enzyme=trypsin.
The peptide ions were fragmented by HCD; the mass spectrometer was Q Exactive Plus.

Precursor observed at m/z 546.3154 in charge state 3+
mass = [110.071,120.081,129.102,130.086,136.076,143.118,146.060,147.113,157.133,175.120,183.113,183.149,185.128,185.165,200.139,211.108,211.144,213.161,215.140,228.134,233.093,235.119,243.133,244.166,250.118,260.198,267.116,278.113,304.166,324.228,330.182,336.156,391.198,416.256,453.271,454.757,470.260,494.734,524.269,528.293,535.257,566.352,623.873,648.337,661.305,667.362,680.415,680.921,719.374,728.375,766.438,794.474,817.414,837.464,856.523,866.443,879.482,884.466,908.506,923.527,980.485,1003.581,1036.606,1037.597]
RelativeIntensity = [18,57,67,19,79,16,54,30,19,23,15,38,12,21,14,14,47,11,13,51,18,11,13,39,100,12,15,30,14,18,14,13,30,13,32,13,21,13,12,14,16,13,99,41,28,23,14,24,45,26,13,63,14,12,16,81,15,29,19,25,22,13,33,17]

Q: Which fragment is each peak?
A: 147.113 [y1] | 244.166 [y2] | 470.260 [y4] | 794.474 [y7] | 923.527 [y8] | 1036.606 [y9] | 623.873 [y11++] | 680.415 [y12++] | 278.113 [b2] | 391.198 [b3] | 129.102 [y1-H2O] | 130.086 [y1-NH3] | 250.118 [a2] | 324.228 [internal LPL] | 453.271 [internal PLLE] | 136.076 [imm Y]

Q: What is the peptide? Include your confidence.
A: {"NYLPLLEPVKPEPK": 0.99}

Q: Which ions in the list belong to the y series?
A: y1, y2, y4, y7, y8, y9, y11 and y12.

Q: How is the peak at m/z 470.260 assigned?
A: The m/z 470.260 peak is y4, meaning the last 4 residues (PEPK), charge 1+.

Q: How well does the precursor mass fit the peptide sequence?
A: The calculated m/z is 546.3151, so the error is +0.5 ppm.